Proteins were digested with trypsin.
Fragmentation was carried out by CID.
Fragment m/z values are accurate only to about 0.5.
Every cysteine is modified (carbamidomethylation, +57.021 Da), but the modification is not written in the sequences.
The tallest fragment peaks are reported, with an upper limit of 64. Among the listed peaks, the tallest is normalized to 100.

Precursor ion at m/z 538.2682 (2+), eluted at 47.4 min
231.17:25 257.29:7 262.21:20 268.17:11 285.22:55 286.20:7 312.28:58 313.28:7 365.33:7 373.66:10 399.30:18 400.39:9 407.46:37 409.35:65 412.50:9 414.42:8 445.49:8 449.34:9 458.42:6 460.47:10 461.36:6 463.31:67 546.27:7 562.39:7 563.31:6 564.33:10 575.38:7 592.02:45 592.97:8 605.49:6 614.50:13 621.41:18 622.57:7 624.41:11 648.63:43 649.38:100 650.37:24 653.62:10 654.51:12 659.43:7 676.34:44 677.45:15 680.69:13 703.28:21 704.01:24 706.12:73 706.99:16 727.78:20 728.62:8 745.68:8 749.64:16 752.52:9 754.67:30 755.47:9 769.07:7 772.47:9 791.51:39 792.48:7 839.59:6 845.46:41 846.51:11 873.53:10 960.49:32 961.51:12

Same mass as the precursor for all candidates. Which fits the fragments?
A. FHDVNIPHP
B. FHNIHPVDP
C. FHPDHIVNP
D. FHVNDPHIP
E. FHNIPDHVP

B (FHNIHPVDP).

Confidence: 99%
Assignments: 231.17 y2+, 564.33 y5+, 677.45 y6+, 791.51 y7+, 285.22 b2+, 399.30 b3+, 649.38 b5+, 845.46 b7+, 960.49 b8+, 312.28 y3-H2O+, 546.27 y5-H2O+, 659.43 y6-H2O+, 257.29 a2+, 621.41 a5+, 650.37 b5+ isotope, 792.48 y7+ isotope, 846.51 b7+ isotope, 961.51 b8+ isotope